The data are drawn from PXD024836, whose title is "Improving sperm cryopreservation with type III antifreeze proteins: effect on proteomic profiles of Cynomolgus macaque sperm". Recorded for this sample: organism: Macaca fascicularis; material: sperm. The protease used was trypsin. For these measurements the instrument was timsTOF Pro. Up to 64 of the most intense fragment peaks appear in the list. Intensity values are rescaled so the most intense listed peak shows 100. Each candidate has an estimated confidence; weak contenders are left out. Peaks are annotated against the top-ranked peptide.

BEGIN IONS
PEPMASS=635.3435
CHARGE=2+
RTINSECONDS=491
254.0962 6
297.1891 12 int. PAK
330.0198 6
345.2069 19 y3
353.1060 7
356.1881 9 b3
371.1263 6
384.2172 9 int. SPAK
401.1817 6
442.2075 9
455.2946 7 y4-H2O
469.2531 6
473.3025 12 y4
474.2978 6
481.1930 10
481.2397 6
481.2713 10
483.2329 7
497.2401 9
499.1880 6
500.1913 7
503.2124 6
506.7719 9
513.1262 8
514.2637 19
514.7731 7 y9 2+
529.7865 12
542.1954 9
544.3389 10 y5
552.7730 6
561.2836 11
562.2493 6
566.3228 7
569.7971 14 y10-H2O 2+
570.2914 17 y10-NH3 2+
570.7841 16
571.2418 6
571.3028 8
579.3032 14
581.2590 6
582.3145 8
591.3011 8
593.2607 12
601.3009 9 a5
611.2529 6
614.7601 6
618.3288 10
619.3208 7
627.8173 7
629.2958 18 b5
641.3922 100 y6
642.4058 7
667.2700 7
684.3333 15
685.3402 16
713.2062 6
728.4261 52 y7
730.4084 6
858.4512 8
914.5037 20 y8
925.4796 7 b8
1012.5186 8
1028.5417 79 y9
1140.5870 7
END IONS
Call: LQNWSPAKPTK
Probability: 0.99
Calculated mass: 1268.6877 Da; Matched intensity: 50%; Cleavages seen: 7 of 10; Precursor neutral mass: 1268.672 Da; Order not shown by the fragments: L1-Q2, P9-K11